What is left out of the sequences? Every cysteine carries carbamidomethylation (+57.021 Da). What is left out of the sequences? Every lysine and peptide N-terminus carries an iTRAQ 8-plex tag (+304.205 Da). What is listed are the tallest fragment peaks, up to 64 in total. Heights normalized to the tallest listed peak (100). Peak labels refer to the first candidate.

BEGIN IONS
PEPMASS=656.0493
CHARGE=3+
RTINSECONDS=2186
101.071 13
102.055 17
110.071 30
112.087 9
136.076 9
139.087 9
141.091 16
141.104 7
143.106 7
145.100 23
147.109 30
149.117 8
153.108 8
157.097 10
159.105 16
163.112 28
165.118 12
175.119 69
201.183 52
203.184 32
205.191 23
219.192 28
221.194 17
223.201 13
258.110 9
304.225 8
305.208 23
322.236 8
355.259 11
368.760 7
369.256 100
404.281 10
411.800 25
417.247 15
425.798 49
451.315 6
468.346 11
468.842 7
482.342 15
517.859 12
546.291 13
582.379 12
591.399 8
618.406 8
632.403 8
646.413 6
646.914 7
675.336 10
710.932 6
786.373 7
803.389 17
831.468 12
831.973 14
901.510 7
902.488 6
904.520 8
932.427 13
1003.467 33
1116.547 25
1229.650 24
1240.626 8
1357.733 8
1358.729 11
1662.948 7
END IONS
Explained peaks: b1^2+ at 369.256; y1 at 175.119; b2^2+ at 425.798; y8 at 1003.467; y9 at 1116.547; y10 at 1229.650; y6 at 803.389; imm E at 102.055; b3^2+ at 482.342; y3 at 417.247; imm Q at 101.071; y4 at 546.291; y7 at 932.427; b5^2+ at 582.379; b4^2+ at 517.859; y5 at 675.336; imm R-NH3 at 112.087; y6-NH3 at 786.373; b6^2+ M+1 at 646.914; b7^2+ at 710.932; b6^2+ at 646.413
Top candidate: KLLAEQEELER 99%
Chemical formula: C72[13C]14H148N22[15N]2O27
Share of listed intensity explained: 44%
Cleavages seen: 9 of 10
Neutral mass: 1965.126 Da
Order not fixed by the main ion series: L9-E10

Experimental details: The sample under study is from Capra hircus. Conditions of this sample: strain: Anhui white goat; material: ovary; itraq mix: prepubertal and pubertal ovaries. Proteolytic enzyme: trypsin. Mass spectrometer used: Q Exactive HF.